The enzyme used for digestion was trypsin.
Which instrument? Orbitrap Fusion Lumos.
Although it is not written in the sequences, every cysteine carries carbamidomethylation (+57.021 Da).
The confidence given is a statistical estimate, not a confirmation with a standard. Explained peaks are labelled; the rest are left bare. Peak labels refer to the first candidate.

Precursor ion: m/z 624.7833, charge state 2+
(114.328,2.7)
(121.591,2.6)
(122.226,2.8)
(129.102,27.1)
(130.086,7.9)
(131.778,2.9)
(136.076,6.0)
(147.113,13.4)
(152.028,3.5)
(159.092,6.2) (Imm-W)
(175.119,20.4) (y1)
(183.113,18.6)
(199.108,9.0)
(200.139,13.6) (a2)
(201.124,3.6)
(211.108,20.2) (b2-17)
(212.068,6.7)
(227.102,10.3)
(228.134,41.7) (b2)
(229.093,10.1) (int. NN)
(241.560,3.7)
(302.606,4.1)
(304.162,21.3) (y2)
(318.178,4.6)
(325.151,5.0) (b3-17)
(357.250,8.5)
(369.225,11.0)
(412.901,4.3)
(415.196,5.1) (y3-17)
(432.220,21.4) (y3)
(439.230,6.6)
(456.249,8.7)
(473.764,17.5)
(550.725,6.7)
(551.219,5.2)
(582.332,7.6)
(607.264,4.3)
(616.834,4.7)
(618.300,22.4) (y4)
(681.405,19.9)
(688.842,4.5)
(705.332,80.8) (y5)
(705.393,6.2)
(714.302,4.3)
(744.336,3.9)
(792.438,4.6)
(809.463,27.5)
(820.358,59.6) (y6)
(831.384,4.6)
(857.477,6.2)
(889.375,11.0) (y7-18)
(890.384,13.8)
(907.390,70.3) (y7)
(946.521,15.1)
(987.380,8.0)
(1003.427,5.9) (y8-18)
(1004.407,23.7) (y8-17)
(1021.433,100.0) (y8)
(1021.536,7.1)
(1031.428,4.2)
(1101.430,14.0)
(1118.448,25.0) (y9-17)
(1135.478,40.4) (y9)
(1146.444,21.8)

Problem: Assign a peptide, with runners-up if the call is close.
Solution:
1) INNSDSWQER 0.99

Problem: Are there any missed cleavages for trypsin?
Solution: No, none.

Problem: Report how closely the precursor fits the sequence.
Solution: The calculated m/z is 624.7838, so the error is -0.8 ppm.

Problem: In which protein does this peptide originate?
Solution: Candidate alpha amylase Glycoside hydrolase family 13 (Fjoh_1948, A5FII4), residues 424 to 433.